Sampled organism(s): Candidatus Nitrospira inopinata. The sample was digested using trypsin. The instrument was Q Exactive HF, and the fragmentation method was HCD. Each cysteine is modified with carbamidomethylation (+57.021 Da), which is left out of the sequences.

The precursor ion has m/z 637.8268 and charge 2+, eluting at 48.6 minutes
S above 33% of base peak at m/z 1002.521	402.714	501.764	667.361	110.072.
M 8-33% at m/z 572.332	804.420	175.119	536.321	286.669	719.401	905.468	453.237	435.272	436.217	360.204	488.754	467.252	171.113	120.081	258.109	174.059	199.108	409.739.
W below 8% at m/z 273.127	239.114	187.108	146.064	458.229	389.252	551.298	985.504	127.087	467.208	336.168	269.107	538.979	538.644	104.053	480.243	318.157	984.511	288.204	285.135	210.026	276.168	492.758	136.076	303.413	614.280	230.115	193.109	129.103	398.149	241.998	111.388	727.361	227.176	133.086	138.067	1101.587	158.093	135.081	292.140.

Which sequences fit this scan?
(+42.01)-MVPTHMFLTR (0.99)

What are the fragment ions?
[(175.12, "y1+"), (276.17, "y2+"), (389.25, "y3+"), (536.32, "y4+"), (667.36, "y5+"), (804.42, "y6+"), (402.71, "y6++"), (905.47, "y7+"), (453.24, "y7++"), (1002.52, "y8+"), (501.76, "y8++"), (1101.59, "y9+"), (551.30, "y9++"), (174.06, "b1+"), (273.13, "b2+"), (158.09, "y1-NH3+"), (984.51, "y8-H2O+"), (985.50, "y8-NH3+"), (492.76, "y8-H2O++"), (146.06, "a1+"), (171.11, "internal PT-CO"), (199.11, "internal PT"), (239.11, "internal TH"), (269.11, "internal HM"), (318.16, "internal PTH-H2O"), (336.17, "internal PTH"), (467.21, "internal PTHM"), (614.28, "internal PTHMF"), (727.36, "internal PTHMFL"), (104.05, "M immonium"), (110.07, "H immonium"), (120.08, "F immonium")]

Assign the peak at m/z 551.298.
The peak at m/z 551.298 is the ion y9++, which here means the last 9 residues (VPTHMFLTR), charge 2+.

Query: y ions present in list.
y1, y2, y3, y4, y5, y6, y7, y8 and y9.